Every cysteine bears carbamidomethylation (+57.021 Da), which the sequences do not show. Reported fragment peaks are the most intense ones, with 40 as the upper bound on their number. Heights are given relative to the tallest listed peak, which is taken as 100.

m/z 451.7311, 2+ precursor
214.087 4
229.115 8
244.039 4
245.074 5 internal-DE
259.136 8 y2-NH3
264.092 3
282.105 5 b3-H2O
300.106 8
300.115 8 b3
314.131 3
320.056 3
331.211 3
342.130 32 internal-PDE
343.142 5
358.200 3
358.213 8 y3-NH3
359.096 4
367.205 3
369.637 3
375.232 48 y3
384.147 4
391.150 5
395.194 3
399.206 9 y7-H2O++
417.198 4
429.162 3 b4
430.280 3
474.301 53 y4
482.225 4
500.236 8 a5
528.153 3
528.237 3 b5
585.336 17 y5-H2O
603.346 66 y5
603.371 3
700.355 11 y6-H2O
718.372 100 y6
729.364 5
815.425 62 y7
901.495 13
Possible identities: {"SPDEVVTR": 0.99}
Mods: none
Chemical formula: C37H63N11O15
Mass error: -3.2 ppm
Share of listed intensity explained: 82%
Bonds covered: 5 of 7
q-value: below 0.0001
Protein match: Ferrous iron transport protein B (CCNA_00749, A0A0H3C5G5)
Location: 80-87
Neutral mass: 901.448 Da
Residues whose order the peaks leave open: V6-R8

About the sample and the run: The sample was prepared from Caulobacter vibrioides NA1000. Recorded for this sample: strain: NA1000; material: whole cells. The peptides come from proteins digested with trypsin. Measurements were performed with timsTOF Pro as the instrument.